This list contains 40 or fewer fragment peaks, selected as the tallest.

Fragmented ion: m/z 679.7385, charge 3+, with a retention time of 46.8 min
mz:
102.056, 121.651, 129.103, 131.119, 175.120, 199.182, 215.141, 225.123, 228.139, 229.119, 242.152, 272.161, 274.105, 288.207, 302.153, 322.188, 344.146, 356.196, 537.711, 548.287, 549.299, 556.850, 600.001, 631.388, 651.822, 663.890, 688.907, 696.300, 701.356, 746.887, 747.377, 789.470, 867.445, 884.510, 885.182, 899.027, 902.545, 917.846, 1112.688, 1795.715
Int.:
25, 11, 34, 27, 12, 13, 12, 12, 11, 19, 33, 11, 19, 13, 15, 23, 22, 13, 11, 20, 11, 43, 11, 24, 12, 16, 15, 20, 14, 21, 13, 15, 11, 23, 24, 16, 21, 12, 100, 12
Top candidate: LQNLDDLLPILLKPEFR (99%)
Precursor error: +13.1 ppm
Explained intensity: 43%
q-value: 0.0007
Source protein: Uncharacterized protein (DEACI_2579, A0A8S0VXM3)
Position in protein: 97-113
Protein's organism: Acididesulfobacillus acetoxydans
Measured neutral mass: 2036.194 Da
Order taken from the database: L1-Q2, L4-L8, P9-I10, L12-K13, P14-E15
Labelled peaks: 1112.688 y9, 556.850 y9++, 242.152 b2, 102.056 imm(E), 322.188 y2, 344.146 int(LDD), 902.545 y7, 548.287 y4, 789.470 y6, 356.196 b3, 175.120 y1, 225.123 b2-NH3

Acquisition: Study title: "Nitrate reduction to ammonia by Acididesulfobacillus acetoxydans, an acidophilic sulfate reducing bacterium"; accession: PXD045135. Derived from Acididesulfobacillus acetoxydans. Experimental condition: strain: DSM 29876; material: cells; medium: anoxic basal medium with glycerol and yeast extract; time: mid-exponential phase; treatment: nitrate as electron acceptor (20 mM nitrate). Proteins were cut into peptides with trypsin. Acquisition details: instrument Orbitrap Exploris 480, fragmentation HCD.